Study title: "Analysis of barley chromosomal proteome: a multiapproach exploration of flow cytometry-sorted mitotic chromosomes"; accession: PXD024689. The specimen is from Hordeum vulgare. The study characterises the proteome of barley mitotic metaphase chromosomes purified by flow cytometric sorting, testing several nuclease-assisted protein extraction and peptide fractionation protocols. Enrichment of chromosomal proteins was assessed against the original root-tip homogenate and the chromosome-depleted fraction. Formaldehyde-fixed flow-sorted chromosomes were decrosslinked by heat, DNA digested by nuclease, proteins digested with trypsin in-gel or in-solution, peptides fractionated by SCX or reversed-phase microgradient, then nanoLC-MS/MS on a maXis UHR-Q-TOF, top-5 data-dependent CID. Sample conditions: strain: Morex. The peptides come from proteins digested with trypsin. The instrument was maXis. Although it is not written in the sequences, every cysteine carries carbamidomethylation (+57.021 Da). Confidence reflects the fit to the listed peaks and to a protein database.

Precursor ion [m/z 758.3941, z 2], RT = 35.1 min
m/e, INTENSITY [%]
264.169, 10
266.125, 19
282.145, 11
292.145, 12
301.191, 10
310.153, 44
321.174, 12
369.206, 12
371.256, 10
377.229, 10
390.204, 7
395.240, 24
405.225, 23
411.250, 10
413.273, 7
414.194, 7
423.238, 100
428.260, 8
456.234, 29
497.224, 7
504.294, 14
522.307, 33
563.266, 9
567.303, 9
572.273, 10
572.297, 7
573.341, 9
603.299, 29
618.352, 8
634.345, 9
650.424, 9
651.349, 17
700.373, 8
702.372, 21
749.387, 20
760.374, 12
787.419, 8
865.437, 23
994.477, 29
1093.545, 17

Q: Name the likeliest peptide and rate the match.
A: {"HTAIVEYVFSGHR": "99%"}

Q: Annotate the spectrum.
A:
- 369.21: y3+
- 456.23: y4+
- 603.30: y5+
- 702.37: y6+
- 865.44: y7+
- 994.48: y8+
- 1093.55: y9+
- 310.15: b3+
- 423.24: b4+
- 522.31: b5+
- 651.35: b6+
- 292.15: b3-H2O+
- 405.23: b4-H2O+
- 504.29: b5-H2O+
- 395.24: a4+
- 749.39: precursor-H2O++